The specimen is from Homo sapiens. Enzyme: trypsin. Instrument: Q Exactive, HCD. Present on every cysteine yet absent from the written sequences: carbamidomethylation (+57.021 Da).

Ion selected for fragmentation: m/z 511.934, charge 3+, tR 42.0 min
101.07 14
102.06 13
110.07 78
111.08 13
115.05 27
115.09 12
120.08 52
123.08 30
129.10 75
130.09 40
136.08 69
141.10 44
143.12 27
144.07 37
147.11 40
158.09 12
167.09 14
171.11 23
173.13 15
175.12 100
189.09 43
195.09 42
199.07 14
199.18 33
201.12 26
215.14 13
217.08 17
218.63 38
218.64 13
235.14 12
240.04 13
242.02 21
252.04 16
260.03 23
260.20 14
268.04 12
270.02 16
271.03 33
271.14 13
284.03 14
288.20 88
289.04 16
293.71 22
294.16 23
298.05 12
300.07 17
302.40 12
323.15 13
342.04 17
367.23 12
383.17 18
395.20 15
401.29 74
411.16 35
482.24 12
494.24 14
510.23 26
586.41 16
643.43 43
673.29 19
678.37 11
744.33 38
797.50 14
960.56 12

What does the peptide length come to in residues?
12 residues.

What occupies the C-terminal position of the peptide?
The residue is arginine (R).

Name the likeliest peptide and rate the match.
DTGHVYAM(+15.99)K(+114.04)ILR, 99%

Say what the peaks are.
110.07 = imm. H, 136.08 = imm. Y, 158.09 = y1-NH3, 175.12 = y1, 189.09 = a2, 199.07 = b2-H2O, 217.08 = b2, 288.20 = y2, 294.16 = GHV internal, 383.17 = a4, 395.20 = TGHV internal, 401.29 = y3, 411.16 = b4, 482.24 = a5, 510.23 = b5, 643.43 = y4, 673.29 = b6, 744.33 = b7, 797.50 = y6-CH4SO, 960.56 = y7-CH4SO

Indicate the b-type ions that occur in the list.
b2, b4, b5, b6 and b7.

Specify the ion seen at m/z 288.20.
m/z 288.20: y2, the last 2 residues (LR), charge 1+.